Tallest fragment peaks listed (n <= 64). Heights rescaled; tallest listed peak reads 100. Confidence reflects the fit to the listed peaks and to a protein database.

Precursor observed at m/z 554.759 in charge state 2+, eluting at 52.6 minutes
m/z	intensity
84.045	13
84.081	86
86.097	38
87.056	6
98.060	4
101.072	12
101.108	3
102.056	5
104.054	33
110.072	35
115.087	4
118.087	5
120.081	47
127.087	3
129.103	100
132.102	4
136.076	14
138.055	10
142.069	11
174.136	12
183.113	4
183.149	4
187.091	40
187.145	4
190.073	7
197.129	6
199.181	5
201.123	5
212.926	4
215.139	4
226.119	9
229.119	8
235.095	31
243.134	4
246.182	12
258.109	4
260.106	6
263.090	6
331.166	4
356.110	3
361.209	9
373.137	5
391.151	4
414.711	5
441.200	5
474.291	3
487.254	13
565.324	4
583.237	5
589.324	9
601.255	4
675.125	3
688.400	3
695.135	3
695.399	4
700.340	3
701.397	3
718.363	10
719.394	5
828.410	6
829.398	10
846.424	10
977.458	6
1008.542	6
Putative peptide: MMQEDIDKV - firm, 99%
Molecular formula: C45H77N11O17S2
Calculated mass: 1107.4940 Da
Explained intensity: 43%
Backbone bonds with an ion: 8 of 8
Protein: E3 ubiquitin-protein ligase DZIP3 (DZIP3, Q86Y13)
Location: 542-550
Species: Homo sapiens
Measured neutral mass: 1107.503 Da
Order not shown by the fragments: none
Labelled peaks:
84.045 → Imm-E-18
84.081 → Imm-K-17
86.097 → Imm-L/I
101.072 → Imm-Q
101.108 → Imm-K
102.056 → Imm-E
104.054 → Imm-M
118.087 → y1
235.095 → a2
246.182 → y2
263.090 → b2
361.209 → y3
373.137 → b3-18
391.151 → b3
414.711 → y7-18(2+)
474.291 → y4
589.324 → y5
718.363 → y6
828.410 → y7-18
829.398 → y7-17
846.424 → y7
977.458 → y8

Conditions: The sample analysed here came from Homo sapiens. Sample conditions: extract: MHC class I immunoprecipitated peptides. The samples were not digested with a protease. The mass spectrometer was orbitrap.